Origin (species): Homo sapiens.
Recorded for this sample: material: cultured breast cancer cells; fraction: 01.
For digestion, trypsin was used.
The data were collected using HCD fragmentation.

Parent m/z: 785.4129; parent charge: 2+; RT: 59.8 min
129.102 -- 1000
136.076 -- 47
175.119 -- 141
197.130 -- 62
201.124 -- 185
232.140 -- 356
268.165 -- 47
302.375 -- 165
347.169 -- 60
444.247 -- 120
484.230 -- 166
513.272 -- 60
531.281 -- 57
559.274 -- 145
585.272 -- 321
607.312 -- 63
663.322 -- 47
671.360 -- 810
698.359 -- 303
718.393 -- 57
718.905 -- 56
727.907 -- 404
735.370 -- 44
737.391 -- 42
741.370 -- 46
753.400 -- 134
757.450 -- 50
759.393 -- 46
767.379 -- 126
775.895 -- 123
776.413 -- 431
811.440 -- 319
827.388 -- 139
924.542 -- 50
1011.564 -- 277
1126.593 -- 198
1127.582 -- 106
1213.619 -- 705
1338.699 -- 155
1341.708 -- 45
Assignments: 175.119 [y1 +R]; 232.140 [y2 +G]; 347.169 [y3 +D]; 484.230 [y4 +H]; 585.272 [y5 +T]; 698.359 [y6 +L]; 811.440 [y7 +L]; 924.542 [y8 +I]; 1011.564 [y9 +S]; 1126.593 [y10 +D]; 1213.619 [y11 +S]; 607.312 [y11 2+]; 1341.708 [y12 +K]; 671.360 [y12 2+]; 727.907 [y13 2+ +I]; 444.247 [b4]; 559.274 [b5 +D]; 759.393 [b7 +SI]; 1338.699 [b12]; 718.905 [y13-H2O 2+]; 741.370 [b7-H2O]; 201.124 [a2]; 531.281 [a5]; 776.413 [parent-H2O 2+]
Peptide call: DIKSDSILLTHDGR (0.99)
Mods: none | Elemental formula: C66H112N20O24 | Theoretical neutral mass: 1568.8158 Da | Precursor error: -2.9 ppm | Protein match: Serine/threonine-protein kinase PAK 4 (PAK4, O96013) | Protein positions: 440-453 | Precursor neutral mass: 1568.811 Da | Residues whose order the peaks leave open: none